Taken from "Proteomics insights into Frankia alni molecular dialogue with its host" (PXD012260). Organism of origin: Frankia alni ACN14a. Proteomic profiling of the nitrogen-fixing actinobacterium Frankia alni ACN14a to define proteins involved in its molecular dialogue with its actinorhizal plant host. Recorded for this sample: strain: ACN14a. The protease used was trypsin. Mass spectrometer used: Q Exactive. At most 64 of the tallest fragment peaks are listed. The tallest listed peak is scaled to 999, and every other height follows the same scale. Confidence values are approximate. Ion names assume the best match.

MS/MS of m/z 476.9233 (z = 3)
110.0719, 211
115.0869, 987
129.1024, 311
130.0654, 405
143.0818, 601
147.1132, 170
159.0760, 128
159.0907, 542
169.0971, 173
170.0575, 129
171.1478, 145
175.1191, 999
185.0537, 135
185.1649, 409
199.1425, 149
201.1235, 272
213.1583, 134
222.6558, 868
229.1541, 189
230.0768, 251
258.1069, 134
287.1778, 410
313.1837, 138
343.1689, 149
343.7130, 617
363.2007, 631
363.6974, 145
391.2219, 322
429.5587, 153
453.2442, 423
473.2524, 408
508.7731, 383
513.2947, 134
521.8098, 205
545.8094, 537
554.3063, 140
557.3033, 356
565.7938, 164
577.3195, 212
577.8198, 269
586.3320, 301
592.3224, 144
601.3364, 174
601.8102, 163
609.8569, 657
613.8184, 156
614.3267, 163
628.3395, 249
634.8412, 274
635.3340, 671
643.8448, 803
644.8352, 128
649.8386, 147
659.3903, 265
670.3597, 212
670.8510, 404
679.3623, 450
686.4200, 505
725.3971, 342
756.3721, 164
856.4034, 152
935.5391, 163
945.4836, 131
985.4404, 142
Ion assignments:
175.12 → y1 +R
222.66 → y3 2+ +IR
287.18 → y4 2+ +E
521.81 → y8 2+
586.33 → y9 2+ +E
391.22 → y9 3+
643.84 → y10 2+ +D
679.36 → y11 2+ +A
453.24 → y11 3+
143.08 → b2 +AA
258.11 → b3 +D
670.36 → y5-H2O
513.29 → y8-NH3 2+
577.82 → y9-NH3 2+
634.84 → y10-H2O 2+
635.33 → y10-NH3 2+
670.85 → y11-NH3 2+
115.09 → a2
171.15 → internal VV-CO
199.14 → internal VV
Putative IDs:
#1 AADEVVRDEIRR (confidence 0.99)
PTMs: none
Chemical formula: C58H101N21O21
Monoisotopic mass: 1427.7481 Da
Mass error: -0.0 ppm
Backbone bonds with an ion: 7 of 11
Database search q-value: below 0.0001
Protein match: GMP synthase [glutamine-hydrolyzing] (guaA, Q0RRK6)
Protein positions: 462-473
Organism: Frankia alni
Measured neutral mass: 1427.748 Da